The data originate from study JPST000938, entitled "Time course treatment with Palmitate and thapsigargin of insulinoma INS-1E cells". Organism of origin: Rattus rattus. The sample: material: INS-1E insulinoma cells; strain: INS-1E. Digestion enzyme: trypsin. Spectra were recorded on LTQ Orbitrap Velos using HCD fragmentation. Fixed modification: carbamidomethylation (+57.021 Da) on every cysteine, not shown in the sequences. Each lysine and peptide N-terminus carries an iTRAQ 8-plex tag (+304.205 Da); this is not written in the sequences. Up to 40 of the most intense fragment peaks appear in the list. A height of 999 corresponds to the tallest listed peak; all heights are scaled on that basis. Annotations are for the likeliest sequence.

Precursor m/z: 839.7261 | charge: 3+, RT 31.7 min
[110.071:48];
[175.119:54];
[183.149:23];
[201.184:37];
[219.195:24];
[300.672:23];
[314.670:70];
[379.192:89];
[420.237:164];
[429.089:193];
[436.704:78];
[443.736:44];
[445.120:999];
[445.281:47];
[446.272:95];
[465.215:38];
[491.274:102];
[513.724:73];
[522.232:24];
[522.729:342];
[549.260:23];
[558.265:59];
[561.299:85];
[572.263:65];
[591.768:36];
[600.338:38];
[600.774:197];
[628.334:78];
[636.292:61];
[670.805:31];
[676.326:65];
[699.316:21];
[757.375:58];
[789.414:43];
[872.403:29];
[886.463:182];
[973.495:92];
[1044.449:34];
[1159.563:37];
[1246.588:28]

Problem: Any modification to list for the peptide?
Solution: Yes, it has deamidation on N5.

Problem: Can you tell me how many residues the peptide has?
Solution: Peptide length = 22 residues.

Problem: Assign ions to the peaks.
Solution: immonium H (110.07), y1 (175.12), b3²⁺ (314.67), b4²⁺ (379.19), b1 (420.24), b5²⁺ (436.70), y8²⁺ (443.74), y4 (446.27), b6²⁺ (465.22), b2 (491.27), b7-H2O²⁺ (513.72), b7²⁺ (522.73), y5 (561.30), b8²⁺ (572.26), b9-H2O²⁺ (591.77), a3 (600.34), b9²⁺ (600.77), b3 (628.33), b10²⁺ (636.29), b11-H2O²⁺ (670.81), y6 (676.33), b12-H2O²⁺ (699.32), b4 (757.38), y7 (789.41), b5 (872.40), y8 (886.46), y9 (973.50), b7 (1044.45), y11 (1159.56), y12 (1246.59)

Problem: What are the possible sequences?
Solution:
1) DAHEN[Deamidated]GDVGASGESPLDDTAVR [99%]